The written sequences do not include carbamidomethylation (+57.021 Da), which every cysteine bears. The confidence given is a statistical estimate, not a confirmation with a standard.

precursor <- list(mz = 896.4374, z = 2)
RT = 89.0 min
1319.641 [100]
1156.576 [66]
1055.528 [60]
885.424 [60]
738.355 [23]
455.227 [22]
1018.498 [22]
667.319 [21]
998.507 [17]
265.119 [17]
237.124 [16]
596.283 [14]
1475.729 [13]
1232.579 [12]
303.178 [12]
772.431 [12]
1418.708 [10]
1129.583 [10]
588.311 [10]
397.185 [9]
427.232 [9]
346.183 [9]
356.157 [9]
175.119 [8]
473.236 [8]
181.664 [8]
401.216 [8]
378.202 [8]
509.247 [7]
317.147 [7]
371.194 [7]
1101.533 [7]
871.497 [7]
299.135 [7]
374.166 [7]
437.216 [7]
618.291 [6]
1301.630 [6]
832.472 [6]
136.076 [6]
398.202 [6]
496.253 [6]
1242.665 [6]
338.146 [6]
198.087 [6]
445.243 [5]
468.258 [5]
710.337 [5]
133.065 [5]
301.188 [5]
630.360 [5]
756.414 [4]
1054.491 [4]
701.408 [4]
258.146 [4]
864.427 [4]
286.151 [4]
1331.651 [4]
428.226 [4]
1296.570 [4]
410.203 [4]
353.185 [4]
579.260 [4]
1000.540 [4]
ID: GSATGVYTGIFAASYGNR
Match confidence: 0.99
Close rivals: -
Formula: C79H118N22O26
Mass error: +0.8 ppm
Backbone bonds with an ion: 13 of 17
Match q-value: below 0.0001
Protein match: Putative inactive phenolphthiocerol synthesis polyketide synthase type I Pks15 (pks15, P96284)
Location: 160-177
Protein's organism: Mycobacterium tuberculosis
Precursor neutral mass: 1790.860 Da
Residues the ladder does not order: G1-T4, G16-N17
Fragment ions:
1319.641 [100] y12
1156.576 [66] y11
1055.528 [60] y10
885.424 [60] y8
738.355 [23] y7
455.227 [22] b6-H2O
1018.498 [22] none
667.319 [21] y6
998.507 [17] y9
265.119 [17] none
237.124 [16] none
596.283 [14] y5
1475.729 [13] y14
1232.579 [12] none
303.178 [12] none
772.431 [12] none
1418.708 [10] y13
1129.583 [10] none
588.311 [10] none
397.185 [9] none
427.232 [9] none
346.183 [9] y3
356.157 [9] b5-H2O
175.119 [8] y1
473.236 [8] b6
181.664 [8] none
401.216 [8] none
378.202 [8] none
509.247 [7] y4
317.147 [7] b4
371.194 [7] none
1101.533 [7] none
871.497 [7] none
299.135 [7] b4-H2O
374.166 [7] b5
437.216 [7] none
618.291 [6] b7-H2O
1301.630 [6] y12-H2O
832.472 [6] none
136.076 [6] Imm-Y
398.202 [6] none
496.253 [6] none
1242.665 [6] none
338.146 [6] none
198.087 [6] b3-H2O
445.243 [5] a6
468.258 [5] none
710.337 [5] none
133.065 [5] none
301.188 [5] none
630.360 [5] none
756.414 [4] none
1054.491 [4] none
701.408 [4] none
258.146 [4] TGV internal
864.427 [4] none
286.151 [4] none
1331.651 [4] none
428.226 [4] none
1296.570 [4] none
410.203 [4] none
353.185 [4] none
579.260 [4] none
1000.540 [4] none
Apparently also in the isolation window: TYLAMCSVEGGM(ox)EIEEVAATKPER, charge 3, m/z 896.42; its peaks: b2 265.12, b3 378.20, y3 401.22, y5 630.36, y7 772.43, y8 871.50, y9 1000.54, y10 1129.58, y11 1242.67

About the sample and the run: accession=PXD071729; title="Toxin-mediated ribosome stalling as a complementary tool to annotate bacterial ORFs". Derived from Mycobacterium tuberculosis H37Rv. Enzyme used for proteolysis: trypsin. Source instrument: Orbitrap Eclipse.